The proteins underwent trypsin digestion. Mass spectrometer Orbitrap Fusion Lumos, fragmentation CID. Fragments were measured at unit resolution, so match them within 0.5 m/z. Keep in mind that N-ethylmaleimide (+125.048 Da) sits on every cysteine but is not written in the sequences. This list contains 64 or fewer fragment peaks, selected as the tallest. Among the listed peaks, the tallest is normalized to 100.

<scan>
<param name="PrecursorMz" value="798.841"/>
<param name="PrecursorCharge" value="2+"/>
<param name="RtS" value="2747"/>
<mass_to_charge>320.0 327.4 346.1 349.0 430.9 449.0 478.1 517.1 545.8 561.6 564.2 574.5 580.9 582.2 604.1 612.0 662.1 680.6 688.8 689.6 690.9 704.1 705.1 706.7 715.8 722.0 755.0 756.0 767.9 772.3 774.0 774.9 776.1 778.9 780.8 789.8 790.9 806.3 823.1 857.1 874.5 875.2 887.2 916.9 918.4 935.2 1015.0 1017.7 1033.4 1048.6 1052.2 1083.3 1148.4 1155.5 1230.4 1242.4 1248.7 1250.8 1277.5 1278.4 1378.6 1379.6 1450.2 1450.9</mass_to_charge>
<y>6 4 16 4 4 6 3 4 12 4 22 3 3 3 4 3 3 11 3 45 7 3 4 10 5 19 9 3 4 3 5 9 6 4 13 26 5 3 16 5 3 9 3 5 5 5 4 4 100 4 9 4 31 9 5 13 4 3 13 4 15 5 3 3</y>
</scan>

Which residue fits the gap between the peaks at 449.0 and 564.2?
The difference is 115.2, which corresponds to aspartate (D), residue mass 115.0.

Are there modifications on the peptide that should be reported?
No modifications to list.

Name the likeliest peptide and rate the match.
SMTEDPLTDEEMAK
Confidence: 99%

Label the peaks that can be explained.
- 320.0: b3
- 349.0: y3
- 449.0: b4
- 478.1: y4
- 517.1: y9^2
- 545.8: b5-H2O
- 564.2: b5
- 689.6: y12^2
- 704.1: y6-H2O
- 705.1: y6-NH3
- 722.0: y6
- 789.8: p-H2O^2
- 806.3: y7-NH3
- 823.1: y7
- 875.2: b8
- 918.4: y8-H2O
- 1033.4: y9
- 1148.4: y10
- 1230.4: b11-H2O
- 1277.5: y11
- 1278.4: y11 isotope
- 1378.6: y12
- 1379.6: y12 isotope